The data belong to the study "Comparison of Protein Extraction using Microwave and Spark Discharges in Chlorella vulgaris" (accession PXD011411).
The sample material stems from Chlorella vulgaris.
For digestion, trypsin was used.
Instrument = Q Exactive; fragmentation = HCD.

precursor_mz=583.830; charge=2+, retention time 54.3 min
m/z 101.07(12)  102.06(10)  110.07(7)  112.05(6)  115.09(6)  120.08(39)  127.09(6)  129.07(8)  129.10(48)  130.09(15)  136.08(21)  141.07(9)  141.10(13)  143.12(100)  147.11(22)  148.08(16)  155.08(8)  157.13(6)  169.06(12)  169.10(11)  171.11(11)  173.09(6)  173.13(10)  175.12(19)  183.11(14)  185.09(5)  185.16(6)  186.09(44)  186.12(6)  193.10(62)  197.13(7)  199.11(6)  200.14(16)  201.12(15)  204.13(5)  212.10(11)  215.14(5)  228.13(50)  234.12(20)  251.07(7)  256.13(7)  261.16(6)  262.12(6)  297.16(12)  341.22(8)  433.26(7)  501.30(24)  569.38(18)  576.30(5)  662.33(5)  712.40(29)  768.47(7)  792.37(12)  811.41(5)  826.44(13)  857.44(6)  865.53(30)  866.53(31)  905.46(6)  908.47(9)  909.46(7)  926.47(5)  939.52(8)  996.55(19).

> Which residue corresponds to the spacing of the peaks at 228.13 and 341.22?
Here the gap is 113.09, a match for leucine or isoleucine (L/I) with its residue mass of 113.08.

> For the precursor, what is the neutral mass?
1165.645 Da, found by subtracting 1.00728 from the m/z and multiplying the difference by 2.

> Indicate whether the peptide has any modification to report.
Yes, report carbamidomethylation on the N-terminus.

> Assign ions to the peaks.
y1 at 147.11, y5 at 501.30, y7 at 712.40, y8 at 826.44, y9 at 939.52, y10 at 996.55, b1 at 171.11, b2 at 228.13, b3 at 341.22, y1-18 at 129.10, y1-17 at 130.09, a1 at 143.12, a2 at 200.14, internal PAS at 256.13

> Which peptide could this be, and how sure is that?
1. [Carbamidomethyl]-IGLNPNPASVK [0.85]

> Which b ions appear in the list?
b1, b2 and b3.

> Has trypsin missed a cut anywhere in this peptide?
No.

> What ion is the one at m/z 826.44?
The identity of the m/z 826.44 peak is y8: the last 8 residues (NPNPASVK), charge 1+.